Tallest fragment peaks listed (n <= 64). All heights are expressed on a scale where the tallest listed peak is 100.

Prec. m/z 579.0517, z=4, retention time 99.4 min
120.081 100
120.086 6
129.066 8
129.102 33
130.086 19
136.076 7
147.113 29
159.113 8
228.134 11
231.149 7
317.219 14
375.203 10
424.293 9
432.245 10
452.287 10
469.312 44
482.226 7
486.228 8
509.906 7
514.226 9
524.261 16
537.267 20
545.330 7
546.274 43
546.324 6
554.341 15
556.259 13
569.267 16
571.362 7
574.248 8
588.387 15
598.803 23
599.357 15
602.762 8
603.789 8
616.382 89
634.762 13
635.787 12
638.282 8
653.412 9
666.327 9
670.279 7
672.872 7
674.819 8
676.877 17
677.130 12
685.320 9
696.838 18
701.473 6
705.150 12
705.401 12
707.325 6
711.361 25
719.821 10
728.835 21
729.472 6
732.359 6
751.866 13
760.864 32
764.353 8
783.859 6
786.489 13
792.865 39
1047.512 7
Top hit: KLNLFIGASVDPAGVTM[+15.9949]IDAVK with a calcium ion in place of two protons (+37.947 Da); the site is not settled
Posterior probability: 90%
Precursor neutral mass: 2312.178 Da
Ions assigned: 120.081 [Imm-F], 129.066 [GA internal], 129.102 [y1-H2O], 130.086 [y1-NH3], 147.113 [y1], 159.113 [y3++], 228.134 [LN internal], 317.219 [y3], 375.203 [NLF internal], 432.245 [y4], 452.287 [b4-NH3], 469.312 [b4], 545.330 [y5], 588.387 [a5], 598.803 [b11++], 599.357 [b5-NH3], 603.789 [y12-CH4SO++], 616.382 [b5], 635.787 [y12++], 685.320 [y13++], 696.838 [y14-CH4SO++], 701.473 [a6], 711.361 [b14++], 728.835 [y14++], 729.472 [b6], 732.359 [y15-CH4SO++], 760.864 [y16-CH4SO++], 764.353 [y15++], 783.859 [y16-H2O++], 786.489 [b7], 792.865 [y16++]

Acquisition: Protease: trypsin. The fragmentation method was HCD, and the measurements were made on Orbitrap Exploris 480.